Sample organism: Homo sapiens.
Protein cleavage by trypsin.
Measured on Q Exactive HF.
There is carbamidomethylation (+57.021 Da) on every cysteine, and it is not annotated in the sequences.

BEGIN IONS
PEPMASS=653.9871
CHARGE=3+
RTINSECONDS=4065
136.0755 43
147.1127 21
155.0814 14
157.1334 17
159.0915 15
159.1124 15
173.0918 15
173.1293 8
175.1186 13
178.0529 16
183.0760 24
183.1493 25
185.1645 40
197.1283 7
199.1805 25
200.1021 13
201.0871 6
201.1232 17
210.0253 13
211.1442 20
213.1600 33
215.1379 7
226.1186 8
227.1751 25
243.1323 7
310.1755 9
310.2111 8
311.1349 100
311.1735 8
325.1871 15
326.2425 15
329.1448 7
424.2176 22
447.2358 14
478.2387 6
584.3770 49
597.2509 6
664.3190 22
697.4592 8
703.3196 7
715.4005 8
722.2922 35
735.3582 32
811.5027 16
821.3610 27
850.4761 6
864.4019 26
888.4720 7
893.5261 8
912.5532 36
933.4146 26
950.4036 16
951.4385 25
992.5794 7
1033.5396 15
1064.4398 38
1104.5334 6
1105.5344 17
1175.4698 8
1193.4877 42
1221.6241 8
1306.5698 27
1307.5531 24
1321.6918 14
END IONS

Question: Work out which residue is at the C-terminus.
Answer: Lysine [K].

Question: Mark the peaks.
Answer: 136.0755 is Imm-Y, 147.1127 is y(1), 173.0918 is a(2), 183.0760 is b(2)-H2O, 201.0871 is b(2), 310.1755 is y(2), 311.1349 is b(3)-H2O, 326.2425 is internal LLV, 329.1448 is b(3), 424.2176 is b(4)-H2O, 447.2358 is y(3), 597.2509 is y(9)++, 703.3196 is y(11)++, 722.2922 is y(5), 821.3610 is y(6), 950.4036 is y(7), 1064.4398 is y(8), 1175.4698 is y(9)-H2O, 1193.4877 is y(9), 1221.6241 is b(11)-NH3, 1306.5698 is y(10)

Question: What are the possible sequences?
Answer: EAQLLVIENEVCN[Deamidated]HYK, confident

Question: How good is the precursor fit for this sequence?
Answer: Against the calculated m/z of 653.9875, the error is -0.7 ppm.

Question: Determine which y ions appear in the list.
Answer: y1, y2, y3, y5, y6, y7, y8, y9, y10 and y11.